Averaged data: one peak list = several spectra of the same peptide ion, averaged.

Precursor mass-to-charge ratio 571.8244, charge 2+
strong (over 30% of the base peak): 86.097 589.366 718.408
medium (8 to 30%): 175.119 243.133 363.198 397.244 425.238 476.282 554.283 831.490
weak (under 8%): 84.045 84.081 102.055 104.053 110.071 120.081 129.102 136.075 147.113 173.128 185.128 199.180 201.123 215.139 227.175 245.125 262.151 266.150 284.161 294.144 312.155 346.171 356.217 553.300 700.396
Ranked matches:
1. E(-18.01)SILELITSR [very strong]
Calculated monoisotopic mass: 1141.6343 Da | Intensity explained: 92% | Cleavages seen: 7 of 9
What each peak is: [(84.045, "a1"), (86.097, "immonium L/I"), (102.055, "immonium E"), (173.128, "int SI-28"), (175.119, "y1"), (199.180, "int IL-28"), (201.123, "int SI"), (215.139, "int IT"), (227.175, "int IL"), (243.133, "int LE"), (245.125, "y2-17"), (262.151, "y2"), (284.161, "a3"), (294.144, "b3-18"), (312.155, "b3"), (346.171, "y3-17"), (356.217, "int ILE"), (363.198, "y3"), (397.244, "a4"), (425.238, "b4"), (476.282, "y4"), (554.283, "b5"), (589.366, "y5"), (700.396, "y6-18"), (718.408, "y6"), (831.490, "y7")]

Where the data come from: The sample analysed here came from Mus musculus. Fragmented using HCD.